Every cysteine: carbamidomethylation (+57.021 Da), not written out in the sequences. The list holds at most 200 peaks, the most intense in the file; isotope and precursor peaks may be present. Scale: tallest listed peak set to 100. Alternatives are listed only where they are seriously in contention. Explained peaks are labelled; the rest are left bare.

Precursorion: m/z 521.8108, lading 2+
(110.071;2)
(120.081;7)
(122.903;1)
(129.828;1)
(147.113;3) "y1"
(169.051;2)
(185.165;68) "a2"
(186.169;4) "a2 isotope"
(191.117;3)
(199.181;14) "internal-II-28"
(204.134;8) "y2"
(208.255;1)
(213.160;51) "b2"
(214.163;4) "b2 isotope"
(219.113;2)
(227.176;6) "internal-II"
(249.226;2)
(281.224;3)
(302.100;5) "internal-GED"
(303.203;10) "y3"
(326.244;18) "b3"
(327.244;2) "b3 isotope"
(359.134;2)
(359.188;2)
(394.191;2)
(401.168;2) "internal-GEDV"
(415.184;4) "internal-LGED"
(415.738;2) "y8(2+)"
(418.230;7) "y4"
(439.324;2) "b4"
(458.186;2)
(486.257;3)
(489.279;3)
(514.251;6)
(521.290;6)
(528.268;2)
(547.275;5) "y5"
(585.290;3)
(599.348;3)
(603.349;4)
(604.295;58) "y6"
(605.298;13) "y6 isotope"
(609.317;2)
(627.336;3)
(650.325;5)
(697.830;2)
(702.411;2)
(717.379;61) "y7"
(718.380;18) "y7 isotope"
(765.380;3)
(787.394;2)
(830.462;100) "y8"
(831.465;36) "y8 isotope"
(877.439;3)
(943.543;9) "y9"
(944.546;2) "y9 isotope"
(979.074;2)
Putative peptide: VIILGEDVGK
Conf.: confident, 99%
Mods: none | Formula: C47H83N11O15 | Calculated mass: 1041.6070 Da | Intensity explained: 86% | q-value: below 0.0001 | Protein: Pyruvate dehydrogenase E1 component subunit beta (pdhB, A0A0D8FUC0) | Species: Ferrimicrobium acidiphilum | Cleavage: one end was not made by the enzyme

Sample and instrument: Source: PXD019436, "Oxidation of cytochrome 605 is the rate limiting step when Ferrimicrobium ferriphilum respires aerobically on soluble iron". The biological source of the sample is Ferrimicrobium acidiphilum DSM 19497. Sample details: strain: DSM 19497; material: cells. The proteins were cleaved with trypsin. Acquired on Orbitrap Fusion with HCD.